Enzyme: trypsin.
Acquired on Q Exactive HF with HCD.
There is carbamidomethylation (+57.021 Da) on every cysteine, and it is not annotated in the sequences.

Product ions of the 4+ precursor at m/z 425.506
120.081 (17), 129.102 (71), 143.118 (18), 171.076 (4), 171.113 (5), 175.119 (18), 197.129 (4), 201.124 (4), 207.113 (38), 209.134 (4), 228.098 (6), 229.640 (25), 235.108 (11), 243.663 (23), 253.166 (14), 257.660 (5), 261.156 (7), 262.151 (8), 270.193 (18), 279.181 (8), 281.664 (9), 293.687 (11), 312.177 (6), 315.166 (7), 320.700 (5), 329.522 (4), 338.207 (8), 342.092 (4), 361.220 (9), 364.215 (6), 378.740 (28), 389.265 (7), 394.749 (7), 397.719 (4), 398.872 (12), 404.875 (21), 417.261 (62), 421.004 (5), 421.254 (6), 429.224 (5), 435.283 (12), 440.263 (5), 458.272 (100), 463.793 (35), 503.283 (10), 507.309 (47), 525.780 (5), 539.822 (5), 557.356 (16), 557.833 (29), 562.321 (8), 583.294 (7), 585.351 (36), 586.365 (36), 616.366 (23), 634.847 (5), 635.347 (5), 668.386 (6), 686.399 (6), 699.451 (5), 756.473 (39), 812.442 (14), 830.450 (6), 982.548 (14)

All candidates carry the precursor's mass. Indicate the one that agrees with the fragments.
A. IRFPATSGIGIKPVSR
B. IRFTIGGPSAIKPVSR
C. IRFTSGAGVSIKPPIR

It is A, IRFPATSGIGIKPVSR.

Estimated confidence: very high
Ion assignments:
y1 +R 175.119
y2 +S 262.151
y3 +V 361.220
y4 +P 458.272
y4^2 229.640
y5 +K 586.365
y5^2 293.687
y6 +I 699.451
y7 +G 756.473
y7^2 378.740
y8^2 +I 435.283
y9^2 +G 463.793
y10^2 +S 507.309
y11^2 +T 557.833
b2 +IR 270.193
b3 +F 417.261
b3^2 209.134
b4^2 +P 257.660
b5 +A 585.351
b6 +T 686.399
b8 +SG 830.450
y4-H2O 440.263
b2-NH3 253.166
b6-H2O 668.386
b8-H2O 812.442
b10-H2O 982.548
a3 389.265
a5 557.356
precursor-H2O^4 421.004
precursor-NH3^4 421.254
GI-CO internal 143.118
GI internal 171.113
PV internal 197.129
SGIG internal 315.166
imm(F) 120.081